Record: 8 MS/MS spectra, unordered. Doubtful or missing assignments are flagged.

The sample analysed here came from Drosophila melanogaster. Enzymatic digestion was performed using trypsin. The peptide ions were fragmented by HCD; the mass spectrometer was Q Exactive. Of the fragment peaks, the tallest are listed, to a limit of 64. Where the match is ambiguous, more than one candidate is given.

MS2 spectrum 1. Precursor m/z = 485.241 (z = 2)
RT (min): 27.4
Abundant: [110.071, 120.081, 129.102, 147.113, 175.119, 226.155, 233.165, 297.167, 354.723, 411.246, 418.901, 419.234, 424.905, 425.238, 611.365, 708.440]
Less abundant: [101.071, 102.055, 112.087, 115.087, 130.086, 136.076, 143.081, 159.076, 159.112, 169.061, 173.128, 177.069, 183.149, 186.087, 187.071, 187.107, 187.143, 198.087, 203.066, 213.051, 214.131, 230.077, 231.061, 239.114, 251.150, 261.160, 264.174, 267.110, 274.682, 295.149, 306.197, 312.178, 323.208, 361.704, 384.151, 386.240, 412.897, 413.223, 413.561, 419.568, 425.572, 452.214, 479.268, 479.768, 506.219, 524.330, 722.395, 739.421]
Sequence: no peptide assigned
Measured neutral mass: 968.467 Da

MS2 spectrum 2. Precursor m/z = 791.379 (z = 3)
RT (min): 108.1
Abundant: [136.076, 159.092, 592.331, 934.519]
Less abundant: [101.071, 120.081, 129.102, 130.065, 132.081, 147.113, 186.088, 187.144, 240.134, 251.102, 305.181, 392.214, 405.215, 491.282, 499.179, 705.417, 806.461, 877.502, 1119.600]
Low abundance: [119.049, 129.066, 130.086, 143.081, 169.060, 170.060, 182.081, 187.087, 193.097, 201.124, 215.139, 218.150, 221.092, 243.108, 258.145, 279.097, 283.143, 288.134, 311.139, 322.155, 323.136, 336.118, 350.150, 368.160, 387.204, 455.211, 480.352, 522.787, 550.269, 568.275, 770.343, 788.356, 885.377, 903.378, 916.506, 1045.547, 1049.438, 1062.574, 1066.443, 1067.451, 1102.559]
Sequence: no reliable match
Measured neutral mass: 2371.115 Da

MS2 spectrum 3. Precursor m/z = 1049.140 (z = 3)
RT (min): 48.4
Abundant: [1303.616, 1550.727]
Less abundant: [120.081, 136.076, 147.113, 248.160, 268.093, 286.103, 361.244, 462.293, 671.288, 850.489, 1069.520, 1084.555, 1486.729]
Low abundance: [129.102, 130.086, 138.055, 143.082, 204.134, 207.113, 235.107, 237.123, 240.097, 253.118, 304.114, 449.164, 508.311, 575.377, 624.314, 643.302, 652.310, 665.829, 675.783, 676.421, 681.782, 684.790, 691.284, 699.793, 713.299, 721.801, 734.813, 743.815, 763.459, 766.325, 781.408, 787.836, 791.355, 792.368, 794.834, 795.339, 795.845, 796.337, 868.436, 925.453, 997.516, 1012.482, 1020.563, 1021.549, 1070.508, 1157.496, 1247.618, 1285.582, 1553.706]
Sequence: no peptide assigned
Measured neutral mass: 3144.398 Da

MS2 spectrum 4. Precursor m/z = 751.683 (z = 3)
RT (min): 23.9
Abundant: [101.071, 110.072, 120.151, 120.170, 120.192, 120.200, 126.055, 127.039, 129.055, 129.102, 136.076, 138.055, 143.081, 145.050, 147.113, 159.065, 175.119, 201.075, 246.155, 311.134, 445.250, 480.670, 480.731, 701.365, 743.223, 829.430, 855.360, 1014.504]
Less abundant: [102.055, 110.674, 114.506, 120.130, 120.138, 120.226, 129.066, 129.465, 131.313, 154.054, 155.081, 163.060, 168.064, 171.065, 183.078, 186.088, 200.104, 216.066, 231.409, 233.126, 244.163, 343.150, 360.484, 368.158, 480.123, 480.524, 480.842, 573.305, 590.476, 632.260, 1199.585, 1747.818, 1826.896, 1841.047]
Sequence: (pyro)-QAQGSQSNAQAGQGQQQQQAAR (99%)
Bonds covered: 12 of 21; Measured neutral mass: 2252.027 Da
Assigned peaks: {"y1+ +R": 175.119, "y2+ +A": 246.155, "y4+ +QA": 445.250, "y5+ +Q": 573.305, "y6+ +Q": 701.365, "y7+ +Q": 829.430, "y9+ +GQ": 1014.504, "y11+ +GQ": 1199.585, "b2+ +(pyro)-QA": 183.078, "b3+ +Q": 311.134, "b4+ +G": 368.158, "b9+": 855.360, "a2+": 155.081, "immonium Q": 101.071}

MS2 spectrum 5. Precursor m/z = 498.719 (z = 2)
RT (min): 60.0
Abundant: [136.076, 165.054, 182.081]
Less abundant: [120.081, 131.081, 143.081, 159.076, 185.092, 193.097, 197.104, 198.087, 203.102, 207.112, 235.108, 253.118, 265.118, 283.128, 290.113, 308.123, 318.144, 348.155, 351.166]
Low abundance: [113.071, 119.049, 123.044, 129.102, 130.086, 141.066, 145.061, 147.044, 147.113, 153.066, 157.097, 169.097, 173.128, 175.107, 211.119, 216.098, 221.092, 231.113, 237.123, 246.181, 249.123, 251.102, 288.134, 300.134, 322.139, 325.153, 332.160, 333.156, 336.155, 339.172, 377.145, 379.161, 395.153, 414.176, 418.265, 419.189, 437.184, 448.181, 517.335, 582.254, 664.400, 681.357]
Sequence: not identified
Measured neutral mass: 995.423 Da

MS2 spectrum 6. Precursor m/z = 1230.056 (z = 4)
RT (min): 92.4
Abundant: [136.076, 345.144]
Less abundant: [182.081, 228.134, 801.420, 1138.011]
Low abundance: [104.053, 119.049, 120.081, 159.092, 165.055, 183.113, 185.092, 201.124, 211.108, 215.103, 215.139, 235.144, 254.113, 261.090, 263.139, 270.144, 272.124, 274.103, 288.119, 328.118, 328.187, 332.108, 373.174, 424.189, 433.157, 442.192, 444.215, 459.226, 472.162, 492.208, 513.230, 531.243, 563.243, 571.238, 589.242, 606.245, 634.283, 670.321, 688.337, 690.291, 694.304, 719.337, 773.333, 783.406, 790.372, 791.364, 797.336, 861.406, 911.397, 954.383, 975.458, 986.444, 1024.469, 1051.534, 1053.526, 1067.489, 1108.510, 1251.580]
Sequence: unassigned
Measured neutral mass: 4916.195 Da

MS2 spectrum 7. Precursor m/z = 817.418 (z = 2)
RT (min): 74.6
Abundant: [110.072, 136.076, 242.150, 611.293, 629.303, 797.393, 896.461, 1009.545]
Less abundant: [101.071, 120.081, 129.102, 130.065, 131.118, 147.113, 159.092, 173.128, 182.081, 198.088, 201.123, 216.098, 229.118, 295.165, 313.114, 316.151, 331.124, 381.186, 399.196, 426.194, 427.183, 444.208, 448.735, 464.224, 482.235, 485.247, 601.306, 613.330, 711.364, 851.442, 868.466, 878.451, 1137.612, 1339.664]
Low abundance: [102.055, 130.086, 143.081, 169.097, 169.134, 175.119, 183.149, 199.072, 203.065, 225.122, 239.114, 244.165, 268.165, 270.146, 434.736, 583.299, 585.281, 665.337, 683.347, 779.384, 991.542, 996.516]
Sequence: unidentified
Measured neutral mass: 1632.821 Da

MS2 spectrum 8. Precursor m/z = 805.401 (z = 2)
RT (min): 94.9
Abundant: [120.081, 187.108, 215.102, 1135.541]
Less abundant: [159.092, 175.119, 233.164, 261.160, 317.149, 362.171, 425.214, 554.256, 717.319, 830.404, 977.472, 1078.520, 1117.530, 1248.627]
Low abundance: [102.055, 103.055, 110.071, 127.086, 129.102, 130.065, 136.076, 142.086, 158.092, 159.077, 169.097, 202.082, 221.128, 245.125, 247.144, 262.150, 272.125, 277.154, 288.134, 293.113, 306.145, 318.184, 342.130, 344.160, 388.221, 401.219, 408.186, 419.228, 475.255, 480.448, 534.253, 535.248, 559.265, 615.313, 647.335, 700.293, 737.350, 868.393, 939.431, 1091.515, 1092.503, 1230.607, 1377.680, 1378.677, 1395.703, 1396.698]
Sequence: none found
Measured neutral mass: 1608.787 Da